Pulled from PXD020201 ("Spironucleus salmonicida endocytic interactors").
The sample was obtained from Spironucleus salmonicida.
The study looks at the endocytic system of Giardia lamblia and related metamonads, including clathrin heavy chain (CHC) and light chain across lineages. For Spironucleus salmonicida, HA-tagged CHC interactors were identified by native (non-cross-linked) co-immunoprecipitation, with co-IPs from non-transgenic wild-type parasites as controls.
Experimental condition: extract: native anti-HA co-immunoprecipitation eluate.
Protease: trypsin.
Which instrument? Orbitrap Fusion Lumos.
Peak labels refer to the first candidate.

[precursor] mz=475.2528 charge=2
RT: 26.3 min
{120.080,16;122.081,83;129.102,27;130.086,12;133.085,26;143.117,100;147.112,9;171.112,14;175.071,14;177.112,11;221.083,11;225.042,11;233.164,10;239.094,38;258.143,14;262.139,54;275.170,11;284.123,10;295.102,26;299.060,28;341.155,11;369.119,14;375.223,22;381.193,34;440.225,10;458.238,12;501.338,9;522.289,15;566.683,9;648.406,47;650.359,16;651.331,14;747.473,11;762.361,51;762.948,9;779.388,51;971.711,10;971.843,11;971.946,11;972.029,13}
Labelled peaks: 147.11: y1 +K | 262.14: y2 +D | 375.22: y3 +L | 522.29: y4 +F | 651.33: y5 +E | 779.39: y6 +Q | 171.11: b2 +GL | 129.10: y1-18 | 130.09: y1-17 | 762.36: y6-17 | 381.19: y6-18^2+ | 143.12: a2 | 120.08: immonium F
Likeliest peptide: GLQEFLDK - 99%
Modifications: none; Mass error: -0.6 ppm; Matched intensity: 47%; Bonds covered: 6 of 7; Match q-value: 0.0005; Neutral mass: 948.491 Da